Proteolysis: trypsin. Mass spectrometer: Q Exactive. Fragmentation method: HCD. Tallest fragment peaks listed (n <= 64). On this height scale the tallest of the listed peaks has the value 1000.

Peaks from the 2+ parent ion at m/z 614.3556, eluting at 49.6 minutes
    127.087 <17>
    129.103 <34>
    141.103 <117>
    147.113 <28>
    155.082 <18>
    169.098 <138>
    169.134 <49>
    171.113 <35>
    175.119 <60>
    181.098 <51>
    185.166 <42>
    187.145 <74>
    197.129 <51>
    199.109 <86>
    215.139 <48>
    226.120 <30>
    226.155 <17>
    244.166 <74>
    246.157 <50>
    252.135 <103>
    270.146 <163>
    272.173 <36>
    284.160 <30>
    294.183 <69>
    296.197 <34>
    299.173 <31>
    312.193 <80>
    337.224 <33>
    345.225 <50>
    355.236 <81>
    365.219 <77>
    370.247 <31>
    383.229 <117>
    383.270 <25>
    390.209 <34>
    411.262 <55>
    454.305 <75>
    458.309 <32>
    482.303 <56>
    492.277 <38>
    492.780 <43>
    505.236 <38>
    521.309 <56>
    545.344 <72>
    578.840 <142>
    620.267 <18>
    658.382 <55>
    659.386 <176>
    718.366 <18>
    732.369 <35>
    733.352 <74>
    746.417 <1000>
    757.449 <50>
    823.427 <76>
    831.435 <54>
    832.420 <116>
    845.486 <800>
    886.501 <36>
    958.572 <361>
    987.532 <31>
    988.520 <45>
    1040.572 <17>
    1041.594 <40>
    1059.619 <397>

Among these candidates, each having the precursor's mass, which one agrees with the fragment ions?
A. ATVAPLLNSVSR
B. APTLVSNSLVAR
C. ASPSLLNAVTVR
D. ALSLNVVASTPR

APTLVSNSLVAR (B). Count of matched b and y ions: 2 for A, 15 for B, 4 for C and 4 for D.

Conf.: very strong
Labelled peaks: y1 at 175.119, y2 at 246.157, y3 at 345.225, y4 at 458.309, y5 at 545.344, y6 at 659.386, y7 at 746.417, y8 at 845.486, y9 at 958.572, y10 at 1059.619, y11²⁺ at 578.840, b2 at 169.098, b3 at 270.146, b4 at 383.229, b5 at 482.303, y10-H2O²⁺ at 521.309, b3-H2O at 252.135, b4-H2O at 365.219, a2 at 141.103, a4 at 355.236, a5 at 454.305, internal-VA at 171.113, internal-PT-H2O at 181.098, internal-TL-CO at 187.145, internal-TL-H2O at 197.129, internal-PT at 199.109, internal-TL at 215.139, internal-PTL-H2O at 294.183, internal-PTL at 312.193, internal-PTLV at 411.262